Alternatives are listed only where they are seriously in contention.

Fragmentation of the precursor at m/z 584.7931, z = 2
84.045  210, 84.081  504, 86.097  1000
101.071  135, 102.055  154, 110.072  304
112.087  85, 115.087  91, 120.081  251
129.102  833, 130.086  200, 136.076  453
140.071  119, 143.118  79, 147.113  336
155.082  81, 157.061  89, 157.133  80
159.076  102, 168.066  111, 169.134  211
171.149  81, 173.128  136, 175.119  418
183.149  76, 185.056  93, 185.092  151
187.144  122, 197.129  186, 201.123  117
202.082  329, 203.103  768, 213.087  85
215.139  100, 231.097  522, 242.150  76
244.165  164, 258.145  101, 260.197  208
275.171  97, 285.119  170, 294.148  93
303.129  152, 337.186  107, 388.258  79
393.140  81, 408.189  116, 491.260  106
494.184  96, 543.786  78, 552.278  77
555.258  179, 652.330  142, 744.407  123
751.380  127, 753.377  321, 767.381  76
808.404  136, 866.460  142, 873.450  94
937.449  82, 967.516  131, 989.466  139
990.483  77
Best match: SNTLTYNDIK
Confidence: 99%
Elemental formula: C50H81N13O19
Calculated monoisotopic mass: 1167.5772 Da
Explained intensity: 43%
Protein's organism: Moorella thermoacetica
Neutral mass: 1167.572 Da
Fragment assignments: K-NH3 immonium (84.08) | L/I immonium (86.10) | y1-H2O (129.10) | y1-NH3 (130.09) | Y immonium (136.08) | y1 (147.11) | b2-NH3 (185.06) | b2 (202.08) | y2 (260.20) | b3-H2O (285.12) | b3 (303.13) | int YND (393.14) | int TYND (494.18) | y5 (652.33) | y6 (753.38) | y7 (866.46) | y8 (967.52)

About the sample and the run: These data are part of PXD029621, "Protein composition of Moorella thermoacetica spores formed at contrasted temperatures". This sample is of Moorella thermoacetica ATCC 39073 origin. Spores lysed by bead beating, proteins given a short SDS-PAGE migration and in-gel trypsin digestion; nanoLC C18 75-min gradient on a Q Exactive Plus, data-dependent HCD, label-free spectral counting. Recorded for this sample: strain: ATCC 39073; material: spores; treatment: sporulation at 55 °C; medium: meat liver agar; extract: total spore protein extract. The proteins were cleaved with trypsin. The mass spectrometer used was Exactive Plus, with HCD as the fragmentation method.